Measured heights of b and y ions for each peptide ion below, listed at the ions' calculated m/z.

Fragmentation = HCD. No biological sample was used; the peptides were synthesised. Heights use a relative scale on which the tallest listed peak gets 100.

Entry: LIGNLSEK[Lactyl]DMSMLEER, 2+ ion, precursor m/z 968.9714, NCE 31
• (175.119 39) (y1)
• (227.175 44) (b2)
• (284.197 10) (b3)
• (304.162 33) (y2)
• (398.240 45) (b4)
• (433.204 30) (y3)
• (511.324 17) (b5)
• (546.288 24) (y4)
• (587.295 2) (b10^2)
• (598.356 3) (b6)
• (670.297 1) (y10^2)
• (677.329 19) (y5)
• (727.398 3) (b7)
• (764.361 44) (y6)
• (770.355 1) (y12^2)
• (827.377 2) (y13^2)
• (855.887 1) (y14^2)
• (881.916 1) (b15^2)
• (895.401 46) (y7)
• (912.429 1) (y15^2)
• (927.515 4) (b8)
• (1010.428 52) (y8)
• (1042.542 1) (b9)
• (1210.544 45) (y9)
• (1260.614 1) (b11)
• (1339.587 39) (y10)
• (1391.655 1) (b12)
• (1426.619 100) (y11)
• (1504.739 1) (b13)
• (1539.703 18) (y12)
• (1653.746 4) (y13)
• (1710.767 22) (y14)
• (1762.824 1) (b15)

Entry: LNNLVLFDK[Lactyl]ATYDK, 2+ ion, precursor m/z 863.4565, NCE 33
• (147.113 8) (y1)
• (228.134 65) (b2)
• (262.140 10) (y2)
• (342.177 86) (b3)
• (425.203 12) (y3)
• (455.261 21) (b4)
• (526.251 31) (y4)
• (554.330 8) (b5)
• (597.288 24) (y5)
• (667.414 2) (b6)
• (797.404 28) (y6)
• (912.431 27) (y7)
• (1059.499 58) (y8)
• (1172.583 100) (y9)
• (1271.652 57) (y10)
• (1384.736 10) (y11)
• (1498.779 7) (y12)

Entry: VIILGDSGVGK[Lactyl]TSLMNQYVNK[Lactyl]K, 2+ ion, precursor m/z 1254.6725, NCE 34
• (147.113 4) (y1)
• (213.160 30) (b2)
• (326.244 13) (b3)
• (347.229 8) (y2)
• (461.272 12) (y3)
• (560.340 5) (y4)
• (723.404 5) (y5)
• (965.505 4) (y7)
• (1096.546 3) (y8)
• (1212.683 100) (b12)
• (1296.662 4) (y10)
• (1397.709 4) (y11)
• (1654.847 3) (y13)
• (1753.915 6) (y14)

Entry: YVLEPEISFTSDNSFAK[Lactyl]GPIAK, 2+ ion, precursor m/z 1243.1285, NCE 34
• (147.113 9) (y1)
• (218.150 16) (y2)
• (263.139 100) (b2)
• (376.223 30) (b3)
• (428.287 26) (y4)
• (485.308 65) (y5)
• (505.266 13) (b4)
• (602.318 5) (b5)
• (685.424 38) (y6)
• (756.461 33) (y7)
• (844.445 3) (b7)
• (903.530 15) (y8)
• (990.562 13) (y9)
• (990.999 7) (y18^2)
• (1104.605 17) (y10)
• (1219.632 14) (y11)
• (1306.664 32) (y12)
• (1407.711 36) (y13)
• (1554.780 18) (y14)
• (1641.812 43) (y15)
• (1754.896 10) (y16)
• (1980.991 21) (y18)

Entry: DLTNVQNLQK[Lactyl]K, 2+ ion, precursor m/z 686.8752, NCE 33
• (147.113 38) (y1)
• (229.118 88) (b2)
• (330.166 36) (b3)
• (347.229 83) (y2)
• (444.209 15) (b4)
• (465.274 2) (y7^2)
• (475.287 34) (y3)
• (522.296 3) (y8^2)
• (543.277 26) (b5)
• (588.372 41) (y4)
• (671.336 4) (b6)
• (702.414 73) (y5)
• (830.473 100) (y6)
• (898.463 4) (b8)
• (929.541 72) (y7)
• (1043.584 23) (y8)
• (1144.632 38) (y9)

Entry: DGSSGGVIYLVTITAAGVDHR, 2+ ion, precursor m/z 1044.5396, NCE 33
• (173.056 2) (b2)
• (175.119 18) (y1)
• (260.088 3) (b3)
• (312.178 100) (y2)
• (404.141 1) (b5)
• (427.205 5) (y3)
• (461.163 9) (b6)
• (526.273 1) (y4)
• (560.231 20) (b7)
• (583.295 10) (y5)
• (654.332 9) (y6)
• (673.315 10) (b8)
• (725.369 12) (y7)
• (826.417 31) (y8)
• (836.378 10) (b9)
• (939.501 16) (y9)
• (949.463 7) (b10)
• (1040.548 57) (y10)
• (1048.531 1) (b11)
• (1139.617 46) (y11)
• (1252.701 35) (y12)
• (1415.764 53) (y13)
• (1528.848 33) (y14)
• (1627.917 2) (y15)
• (1684.938 2) (y16)
• (1741.960 2) (y17)

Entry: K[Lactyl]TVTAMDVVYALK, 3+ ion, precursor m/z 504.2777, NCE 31
• (147.113 36) (y1)
• (166.121 1) (y3^2)
• (201.123 7) (b3^2)
• (247.652 2) (y4^2)
• (251.647 1) (b4^2)
• (260.197 41) (y2)
• (287.166 1) (b5^2)
• (297.186 4) (y5^2)
• (302.171 27) (b2)
• (331.234 40) (y3)
• (346.721 1) (y6^2)
• (352.686 2) (b6^2)
• (401.239 25) (b3)
• (410.199 2) (b7^2)
• (459.734 2) (b8^2)
• (469.754 1) (y8^2)
• (494.297 93) (y4)
• (502.287 19) (b4)
• (509.268 1) (b9^2)
• (573.324 36) (b5)
• (590.800 1) (b10^2)
• (593.366 100) (y5)
• (626.318 1) (b11^2)
• (692.434 32) (y6)
• (704.365 8) (b6)
• (807.461 53) (y7)
• (819.392 31) (b7)
• (918.460 3) (b8)
• (938.502 4) (y8)
• (1009.539 1) (y9)
• (1017.529 1) (b9)
• (1110.586 1) (y10)

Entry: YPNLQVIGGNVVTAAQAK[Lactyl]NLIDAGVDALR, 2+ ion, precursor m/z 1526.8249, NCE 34
• (175.119 21) (y1)
• (261.123 14) (b2)
• (359.240 61) (y3)
• (375.166 24) (b3)
• (474.267 14) (y4)
• (488.250 19) (b4)
• (616.309 35) (b5)
• (630.357 13) (y6)
• (701.394 100) (y7)
• (715.377 36) (b6)
• (816.421 35) (y8)
• (828.461 9) (b7)
• (929.505 12) (y9)
• (1042.589 12) (y10)
• (1155.616 7) (b11)
• (1156.632 21) (y11)
• (1356.748 15) (y12)
• (1427.785 10) (y13)
• (1555.844 7) (y14)
• (1626.881 12) (y15)
• (1697.918 8) (y16)
• (1798.966 11) (y17)